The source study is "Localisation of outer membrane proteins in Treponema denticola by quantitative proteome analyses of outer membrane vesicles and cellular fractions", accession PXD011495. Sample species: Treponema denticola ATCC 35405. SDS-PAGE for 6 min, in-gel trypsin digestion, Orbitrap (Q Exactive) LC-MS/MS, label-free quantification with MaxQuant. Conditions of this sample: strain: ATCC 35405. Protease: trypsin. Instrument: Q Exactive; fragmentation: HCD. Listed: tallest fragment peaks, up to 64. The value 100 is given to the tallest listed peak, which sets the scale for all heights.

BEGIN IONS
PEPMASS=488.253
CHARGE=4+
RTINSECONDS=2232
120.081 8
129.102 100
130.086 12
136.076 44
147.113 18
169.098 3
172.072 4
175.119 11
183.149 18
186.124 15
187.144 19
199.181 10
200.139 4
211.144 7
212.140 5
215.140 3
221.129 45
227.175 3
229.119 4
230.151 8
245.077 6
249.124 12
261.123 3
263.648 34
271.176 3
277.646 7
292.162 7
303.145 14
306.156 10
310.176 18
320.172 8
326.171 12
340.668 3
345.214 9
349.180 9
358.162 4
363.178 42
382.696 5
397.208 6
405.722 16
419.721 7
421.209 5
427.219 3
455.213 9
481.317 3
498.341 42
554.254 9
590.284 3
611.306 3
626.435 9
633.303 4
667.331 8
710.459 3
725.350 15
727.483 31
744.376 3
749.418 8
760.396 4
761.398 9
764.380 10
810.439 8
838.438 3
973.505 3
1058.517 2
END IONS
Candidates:
  YRPHGNIYGKPIDEYK: 99%
Chemical formula: C90H132N24O25; Theoretical neutral mass: 1948.9795 Da; Share of listed intensity explained: 47%; Cleavages seen: 10 of 15; Source protein: Urocanate hydratase (hutU, Q73JG9); Location: 82-97; Taxon: Treponema denticola; Observed mass: 1948.983 Da; Order not fixed by the main ion series: Y1-R2, P3-H4, Y8-G9, I12-E14
Peak assignments: {"129.10": "y1-H2O", "130.09": "y1-NH3", "136.08": "immonium Y", "147.11": "y1", "277.65": "b4 2+", "303.15": "b2-NH3", "306.16": "b5 2+", "310.18": "y2", "320.17": "b2", "326.17": "int PID", "358.16": "int IDE", "363.18": "b6 2+", "382.70": "y6 2+", "419.72": "b7 2+", "421.21": "y3-H2O", "455.21": "int PIDE", "611.31": "b5", "667.33": "y5", "725.35": "b6", "764.38": "y6", "810.44": "a7", "838.44": "b7", "1058.52": "b9"}